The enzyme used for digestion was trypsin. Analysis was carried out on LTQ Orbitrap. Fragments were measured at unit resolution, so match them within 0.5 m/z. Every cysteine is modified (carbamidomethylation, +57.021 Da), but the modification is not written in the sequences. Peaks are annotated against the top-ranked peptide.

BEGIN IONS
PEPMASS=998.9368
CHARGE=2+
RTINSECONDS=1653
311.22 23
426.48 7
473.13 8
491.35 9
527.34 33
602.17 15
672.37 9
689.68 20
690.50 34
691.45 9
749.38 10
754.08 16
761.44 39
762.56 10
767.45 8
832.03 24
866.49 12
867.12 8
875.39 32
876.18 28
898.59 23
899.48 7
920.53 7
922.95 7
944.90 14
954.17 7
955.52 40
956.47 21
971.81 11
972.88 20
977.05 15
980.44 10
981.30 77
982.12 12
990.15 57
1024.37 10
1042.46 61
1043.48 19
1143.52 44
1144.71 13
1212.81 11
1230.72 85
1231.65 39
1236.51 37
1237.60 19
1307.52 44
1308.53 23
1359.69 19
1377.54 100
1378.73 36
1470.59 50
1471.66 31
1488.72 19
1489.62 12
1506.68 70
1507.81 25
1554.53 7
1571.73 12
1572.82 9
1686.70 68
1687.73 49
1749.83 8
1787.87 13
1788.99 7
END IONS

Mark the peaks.
311.22 = y3+; 426.48 = y4+; 473.13 = b5-H2O+; 491.35 = b5+; 527.34 = y5+; 602.17 = b6-H2O+; 672.37 = y6-H2O+; 689.68 = y13++; 690.50 = y6+; 691.45 = y6+ M+1; 749.38 = b7-H2O+; 754.08 = y14++; 761.44 = y7+; 762.56 = y7+ M+1; 767.45 = b7+; 832.03 = y16++; 866.49 = y17-H2O++; 875.39 = y17++; 898.59 = y8+; 899.48 = y8+ M+1; 922.95 = b18++; 955.52 = y9+; 956.47 = y9+ M+1; 990.15 = precursor-H2O++; 1024.37 = b10-H2O+; 1042.46 = y10+ or b10+; 1143.52 = y11+; 1144.71 = y11+ M+1; 1230.72 = y12+; 1231.65 = y12+ M+1; 1236.51 = b12+; 1237.60 = b12+ M+1; 1307.52 = b13+; 1308.53 = b13+ M+1; 1359.69 = y13-H2O+; 1377.54 = y13+; 1378.73 = y13+ M+1; 1470.59 = b14+; 1471.66 = b14+ M+1; 1488.72 = y14-H2O+; 1489.62 = y14-H2O+ M+1; 1506.68 = y14+; 1507.81 = y14+ M+1; 1571.73 = b15+; 1572.82 = b15+ M+1; 1686.70 = b16+; 1687.73 = b16+ M+1; 1749.83 = y17+; 1787.87 = b17+; 1788.99 = b17+ M+1

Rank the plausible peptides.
{"SCSGVEFSTSGHAYTDTGK[+6.0201]": "confident"}

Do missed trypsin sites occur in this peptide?
Missed cleavages: none.

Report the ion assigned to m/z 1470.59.
The ion b14+ gives the peak at m/z 1470.59; it corresponds to the first 14 residues (SCSGVEFSTSGHAY), charge 1+.